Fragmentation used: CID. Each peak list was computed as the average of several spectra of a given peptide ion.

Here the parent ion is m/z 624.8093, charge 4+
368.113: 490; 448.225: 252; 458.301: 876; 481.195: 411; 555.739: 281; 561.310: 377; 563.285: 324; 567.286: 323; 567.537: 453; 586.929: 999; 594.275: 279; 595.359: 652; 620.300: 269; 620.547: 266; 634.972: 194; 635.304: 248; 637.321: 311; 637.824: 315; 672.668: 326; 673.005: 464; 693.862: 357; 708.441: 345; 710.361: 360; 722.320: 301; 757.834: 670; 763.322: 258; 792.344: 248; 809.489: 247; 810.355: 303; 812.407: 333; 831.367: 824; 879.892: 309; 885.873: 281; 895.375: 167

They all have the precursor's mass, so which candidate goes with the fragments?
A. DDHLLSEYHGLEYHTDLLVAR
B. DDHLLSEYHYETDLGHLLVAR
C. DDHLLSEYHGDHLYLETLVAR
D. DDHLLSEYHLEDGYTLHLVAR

D, peptide DDHLLSEYHLEDGYTLHLVAR. Counting the matched b and y ions gives 10 for A, 11 for B, 10 for C and 14 for D.

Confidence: 0.99
Matched peaks:
368.113,b3
458.301,y4
481.195,b4
555.739,b9^2
567.286,y19^4
567.537,y19^4+i
594.275,b5
595.359,y5
620.300,precursor-H2O^4
620.547,precursor-NH3^4
634.972,y16^3
635.304,y16^3+i
637.321,y11^2
637.824,y11^2+i
672.668,y17^3
673.005,y17^3+i
693.862,y12^2
708.441,y6
710.361,y18^3
792.344,b7-H2O
809.489,y7
810.355,b7
885.873,b15-H2O^2